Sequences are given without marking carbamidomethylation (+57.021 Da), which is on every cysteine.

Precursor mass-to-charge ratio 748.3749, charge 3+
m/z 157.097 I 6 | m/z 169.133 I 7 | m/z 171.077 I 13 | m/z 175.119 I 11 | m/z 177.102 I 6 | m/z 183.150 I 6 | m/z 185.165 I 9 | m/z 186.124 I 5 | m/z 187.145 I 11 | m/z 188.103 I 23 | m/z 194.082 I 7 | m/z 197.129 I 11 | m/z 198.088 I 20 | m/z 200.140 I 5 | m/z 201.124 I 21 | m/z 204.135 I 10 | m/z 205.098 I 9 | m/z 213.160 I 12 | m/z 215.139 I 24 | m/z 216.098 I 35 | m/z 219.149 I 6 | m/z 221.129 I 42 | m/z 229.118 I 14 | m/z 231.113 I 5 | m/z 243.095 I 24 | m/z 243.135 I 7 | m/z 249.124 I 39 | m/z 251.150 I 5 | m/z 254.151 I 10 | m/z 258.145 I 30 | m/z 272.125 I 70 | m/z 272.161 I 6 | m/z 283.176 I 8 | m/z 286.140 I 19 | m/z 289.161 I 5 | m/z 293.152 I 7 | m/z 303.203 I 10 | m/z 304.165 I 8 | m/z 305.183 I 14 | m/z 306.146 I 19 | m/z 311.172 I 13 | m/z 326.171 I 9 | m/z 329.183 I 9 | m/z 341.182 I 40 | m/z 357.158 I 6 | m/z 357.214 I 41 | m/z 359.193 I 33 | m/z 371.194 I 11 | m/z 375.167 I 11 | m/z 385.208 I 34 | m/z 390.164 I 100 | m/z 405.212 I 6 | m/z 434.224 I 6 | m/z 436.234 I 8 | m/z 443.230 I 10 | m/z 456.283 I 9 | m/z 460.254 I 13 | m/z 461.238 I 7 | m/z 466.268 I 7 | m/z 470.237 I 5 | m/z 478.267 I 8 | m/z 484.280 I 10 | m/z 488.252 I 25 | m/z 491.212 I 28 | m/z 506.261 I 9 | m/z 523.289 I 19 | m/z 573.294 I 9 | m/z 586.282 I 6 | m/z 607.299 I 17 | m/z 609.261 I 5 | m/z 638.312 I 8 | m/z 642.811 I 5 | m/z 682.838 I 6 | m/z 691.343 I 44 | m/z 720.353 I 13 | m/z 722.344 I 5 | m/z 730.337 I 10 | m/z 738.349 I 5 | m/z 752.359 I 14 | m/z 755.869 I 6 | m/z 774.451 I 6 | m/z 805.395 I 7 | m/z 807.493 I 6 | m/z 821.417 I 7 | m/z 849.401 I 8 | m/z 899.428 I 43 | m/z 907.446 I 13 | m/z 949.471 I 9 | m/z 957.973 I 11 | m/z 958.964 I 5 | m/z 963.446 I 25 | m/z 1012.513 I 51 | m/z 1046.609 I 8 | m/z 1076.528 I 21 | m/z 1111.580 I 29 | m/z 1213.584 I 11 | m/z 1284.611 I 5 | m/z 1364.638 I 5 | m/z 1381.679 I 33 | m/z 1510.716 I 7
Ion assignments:
175.119	y1
289.161	y2
436.234	y3
573.294	y4
720.353	y5
849.401	y6
963.446	y7
1076.528	y8
1213.584	y9
607.299	y9(2+)
1284.611	y10
642.811	y10(2+)
1381.679	y11
691.343	y11(2+)
1510.716	y12
755.869	y12(2+)
805.395	y13(2+)
907.446	y15(2+)
957.973	y16(2+)
216.098	b2
329.183	b3
1364.638	y11-NH3
682.838	y11-NH3(2+)
949.471	y16-NH3(2+)
198.088	b2-H2O
311.172	b3-H2O
1012.513	b10-H2O
188.103	a2
254.151	LTG-H2O internal
272.161	LTG internal
304.165	GFV internal
306.146	TGF internal
326.171	VEP internal
405.212	TGFV internal
First choice: NTLTGFVEPAHLNEFHFNR [firm]
PTMs: none; Elemental formula: C102H147N29O29; Precursor mass error: +4.9 ppm; Intensity explained: 32%; Bond coverage: 16 of 18; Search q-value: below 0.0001; Organism: Caenorhabditis elegans; Observed mass: 2242.103 Da; Stretches of unproven order: N1-T2, G5-F6

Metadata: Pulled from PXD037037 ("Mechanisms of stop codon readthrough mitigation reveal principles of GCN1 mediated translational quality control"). Organisms in this study: Caenorhabditis elegans and Homo sapiens. Enzyme: trypsin. Instrument used: Q Exactive HF. Fragmentation used: HCD.